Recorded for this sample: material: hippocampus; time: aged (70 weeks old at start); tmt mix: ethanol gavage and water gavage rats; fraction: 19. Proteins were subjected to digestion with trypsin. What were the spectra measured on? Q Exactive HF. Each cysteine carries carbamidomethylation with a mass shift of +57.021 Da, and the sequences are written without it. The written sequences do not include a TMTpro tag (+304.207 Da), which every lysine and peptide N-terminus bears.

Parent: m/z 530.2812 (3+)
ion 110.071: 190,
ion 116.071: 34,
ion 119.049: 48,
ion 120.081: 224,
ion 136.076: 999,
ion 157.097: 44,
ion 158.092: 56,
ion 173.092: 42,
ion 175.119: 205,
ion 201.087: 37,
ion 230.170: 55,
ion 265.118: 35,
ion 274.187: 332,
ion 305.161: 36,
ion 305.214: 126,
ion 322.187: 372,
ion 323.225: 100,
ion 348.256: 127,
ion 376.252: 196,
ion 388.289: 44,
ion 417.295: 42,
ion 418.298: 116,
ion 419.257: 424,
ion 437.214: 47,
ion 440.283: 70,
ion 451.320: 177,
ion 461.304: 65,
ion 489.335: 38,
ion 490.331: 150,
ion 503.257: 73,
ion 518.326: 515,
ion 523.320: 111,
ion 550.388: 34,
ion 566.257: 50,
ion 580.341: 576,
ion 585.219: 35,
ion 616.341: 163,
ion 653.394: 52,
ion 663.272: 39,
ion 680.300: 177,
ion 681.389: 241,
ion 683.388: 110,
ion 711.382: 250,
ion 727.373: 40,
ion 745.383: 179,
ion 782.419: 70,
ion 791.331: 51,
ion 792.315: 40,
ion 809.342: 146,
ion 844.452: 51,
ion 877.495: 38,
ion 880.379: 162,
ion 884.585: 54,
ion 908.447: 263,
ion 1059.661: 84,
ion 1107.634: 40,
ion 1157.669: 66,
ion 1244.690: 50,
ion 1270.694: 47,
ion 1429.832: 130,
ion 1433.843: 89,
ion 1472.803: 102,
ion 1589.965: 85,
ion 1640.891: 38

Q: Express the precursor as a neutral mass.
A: In daltons, 1587.822, from (m/z − 1.00728) × 3.

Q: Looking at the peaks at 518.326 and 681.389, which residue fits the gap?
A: The interval measures 163.063 and matches tyrosine (Y), residue mass 163.063.

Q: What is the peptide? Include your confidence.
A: NVYYELNDVR
Estimated probability: 99%

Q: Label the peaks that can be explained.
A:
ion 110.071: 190 unknown,
ion 116.071: 34 unknown,
ion 119.049: 48 unknown,
ion 120.081: 224 unknown,
ion 136.076: 999 imm Y,
ion 157.097: 44 unknown,
ion 158.092: 56 y_1-NH3,
ion 173.092: 42 unknown,
ion 175.119: 205 y_1,
ion 201.087: 37 unknown,
ion 230.170: 55 unknown,
ion 265.118: 35 unknown,
ion 274.187: 332 y_2,
ion 305.161: 36 unknown,
ion 305.214: 126 cleaved tag,
ion 322.187: 372 unknown,
ion 323.225: 100 unknown,
ion 348.256: 127 unknown,
ion 376.252: 196 unknown,
ion 388.289: 44 unknown,
ion 417.295: 42 unknown,
ion 418.298: 116 unknown,
ion 419.257: 424 b_1,
ion 437.214: 47 unknown,
ion 440.283: 70 unknown,
ion 451.320: 177 unknown,
ion 461.304: 65 unknown,
ion 489.335: 38 unknown,
ion 490.331: 150 a_2,
ion 503.257: 73 y_4,
ion 518.326: 515 b_2,
ion 523.320: 111 unknown,
ion 550.388: 34 unknown,
ion 566.257: 50 unknown,
ion 580.341: 576 unknown,
ion 585.219: 35 unknown,
ion 616.341: 163 y_5,
ion 653.394: 52 a_3,
ion 663.272: 39 unknown,
ion 680.300: 177 unknown,
ion 681.389: 241 b_3,
ion 683.388: 110 unknown,
ion 711.382: 250 unknown,
ion 727.373: 40 y_6-H2O,
ion 745.383: 179 y_6,
ion 782.419: 70 unknown,
ion 791.331: 51 unknown,
ion 792.315: 40 unknown,
ion 809.342: 146 unknown,
ion 844.452: 51 b_4,
ion 877.495: 38 unknown,
ion 880.379: 162 unknown,
ion 884.585: 54 unknown,
ion 908.447: 263 y_7,
ion 1059.661: 84 unknown,
ion 1107.634: 40 unknown,
ion 1157.669: 66 unknown,
ion 1244.690: 50 unknown,
ion 1270.694: 47 unknown,
ion 1429.832: 130 unknown,
ion 1433.843: 89 unknown,
ion 1472.803: 102 unknown,
ion 1589.965: 85 unknown,
ion 1640.891: 38 unknown